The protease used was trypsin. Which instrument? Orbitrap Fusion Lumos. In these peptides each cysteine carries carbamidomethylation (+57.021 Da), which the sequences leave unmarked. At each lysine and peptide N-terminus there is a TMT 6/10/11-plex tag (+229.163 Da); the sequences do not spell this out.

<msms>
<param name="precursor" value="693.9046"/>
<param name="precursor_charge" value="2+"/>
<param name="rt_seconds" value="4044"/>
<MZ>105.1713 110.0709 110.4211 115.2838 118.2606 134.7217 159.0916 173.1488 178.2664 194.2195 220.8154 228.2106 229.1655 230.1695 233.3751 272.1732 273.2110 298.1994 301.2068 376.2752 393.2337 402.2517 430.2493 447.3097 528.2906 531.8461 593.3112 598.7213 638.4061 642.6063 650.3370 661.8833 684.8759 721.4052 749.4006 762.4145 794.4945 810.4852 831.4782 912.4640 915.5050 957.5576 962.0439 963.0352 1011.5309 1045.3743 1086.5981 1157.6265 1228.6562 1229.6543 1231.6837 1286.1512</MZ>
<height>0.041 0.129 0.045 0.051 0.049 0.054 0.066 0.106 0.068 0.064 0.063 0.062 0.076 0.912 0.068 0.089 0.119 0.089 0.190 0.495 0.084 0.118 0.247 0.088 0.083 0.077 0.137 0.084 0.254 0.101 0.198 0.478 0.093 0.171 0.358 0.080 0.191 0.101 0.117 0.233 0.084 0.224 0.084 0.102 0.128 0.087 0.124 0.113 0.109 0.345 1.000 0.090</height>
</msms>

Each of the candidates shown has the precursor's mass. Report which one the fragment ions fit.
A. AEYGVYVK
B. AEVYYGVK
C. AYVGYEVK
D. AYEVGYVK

Candidate A, AEYGVYVK. Series b and y, matched ions: 12 for A, 7 for B, 5 for C and 9 for D.

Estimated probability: 0.99
Ion assignments: 376.2752: y1, 638.4061: y3, 794.4945: y5, 957.5576: y6, 1086.5981: y7, 301.2068: b1, 430.2493: b2, 593.3112: b3, 650.3370: b4, 749.4006: b5, 912.4640: b6, 1011.5309: b7, 273.2110: a1, 402.2517: a2, 721.4052: a5, 230.1695: intact tag